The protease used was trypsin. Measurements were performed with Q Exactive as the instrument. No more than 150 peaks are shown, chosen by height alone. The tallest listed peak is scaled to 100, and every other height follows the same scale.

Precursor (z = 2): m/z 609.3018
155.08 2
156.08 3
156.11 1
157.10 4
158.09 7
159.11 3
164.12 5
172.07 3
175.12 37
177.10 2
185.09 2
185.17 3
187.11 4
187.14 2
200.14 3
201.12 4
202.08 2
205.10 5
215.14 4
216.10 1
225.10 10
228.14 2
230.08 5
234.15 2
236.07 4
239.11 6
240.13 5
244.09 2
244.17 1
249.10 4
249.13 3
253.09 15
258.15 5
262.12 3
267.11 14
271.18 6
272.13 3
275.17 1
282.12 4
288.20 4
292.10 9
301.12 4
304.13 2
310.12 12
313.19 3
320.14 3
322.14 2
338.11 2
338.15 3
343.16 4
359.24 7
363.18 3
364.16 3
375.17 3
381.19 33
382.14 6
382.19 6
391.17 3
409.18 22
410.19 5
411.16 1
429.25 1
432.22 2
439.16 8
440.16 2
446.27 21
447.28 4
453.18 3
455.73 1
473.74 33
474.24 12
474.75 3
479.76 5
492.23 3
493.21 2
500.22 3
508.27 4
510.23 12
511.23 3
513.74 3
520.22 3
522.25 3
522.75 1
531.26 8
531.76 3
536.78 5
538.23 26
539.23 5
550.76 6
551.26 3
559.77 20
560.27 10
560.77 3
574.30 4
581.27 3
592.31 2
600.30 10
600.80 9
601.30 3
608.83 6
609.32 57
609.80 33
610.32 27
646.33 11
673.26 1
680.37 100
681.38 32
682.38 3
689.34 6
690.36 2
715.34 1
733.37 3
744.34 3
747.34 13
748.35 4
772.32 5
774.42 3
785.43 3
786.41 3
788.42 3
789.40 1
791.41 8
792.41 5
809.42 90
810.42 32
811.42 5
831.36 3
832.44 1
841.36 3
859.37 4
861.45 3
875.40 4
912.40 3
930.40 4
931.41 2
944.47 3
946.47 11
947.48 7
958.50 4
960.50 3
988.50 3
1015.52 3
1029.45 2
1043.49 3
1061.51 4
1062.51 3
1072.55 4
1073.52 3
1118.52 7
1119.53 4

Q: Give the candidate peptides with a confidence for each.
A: VGDHEAYSALR, probability 99%

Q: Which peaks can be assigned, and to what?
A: 157.10 (b2), 158.09 (y1-NH3), 175.12 (y1), 225.10 (int(DH-CO)), 239.11 (int(HE-CO)), 249.10 (int(HE-H2O)), 253.09 (int(DH)), 267.11 (int(HE)), 271.18 (y2-NH3), 272.13 (b3), 288.20 (y2), 304.13 (int(AYS-H2O)), 310.12 (int(GDH)), 320.14 (int(HEA-H2O)), 322.14 (int(AYS)), 338.15 (int(HEA)), 359.24 (y3), 381.19 (a4), 382.14 (int(DHE)), 382.19 (a4 isotope), 391.17 (b4-H2O), 409.18 (b4), 410.19 (b4 isotope), 429.25 (y4-NH3), 439.16 (int(GDHE)), 440.16 (int(GDHE) isotope), 446.27 (y4), 447.28 (y4 isotope), 473.74 (y8^2+), 474.24 (y8^2+ isotope), 474.75 (y8^2+ 2nd isotope), 510.23 (a5), 511.23 (a5 isotope), 520.22 (b5-H2O), 522.25 (b10^2+), 522.75 (b10^2+ isotope), 531.26 (y9^2+), 531.76 (y9^2+ isotope), 538.23 (b5), 539.23 (b5 isotope), 550.76 (y10-H2O^2+), 551.26 (y10-H2O^2+ isotope), 559.77 (y10^2+), 560.27 (y10^2+ isotope), 560.77 (y10^2+ 2nd isotope), 592.31 (y5-NH3), 600.30 (p-H2O^2+), 600.80 (p-H2O^2+ isotope), 601.30 (p-H2O^2+ 2nd isotope), 680.37 (y6), 681.38 (y6 isotope), 682.38 (y6 2nd isotope), 772.32 (b7), 791.41 (y7-H2O), 792.41 (y7-H2O isotope), 809.42 (y7), 810.42 (y7 isotope), 811.42 (y7 2nd isotope), 831.36 (a8), 841.36 (b8-H2O), 859.37 (b8), 912.40 (b9-H2O), 930.40 (b9), 946.47 (y8), 947.48 (y8 isotope), 1043.49 (b10), 1061.51 (y9), 1062.51 (y9 isotope), 1118.52 (y10), 1119.53 (y10 isotope)

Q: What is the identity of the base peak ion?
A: m/z 680.37, ion y6, the last 6 residues (AYSALR), charge 1+.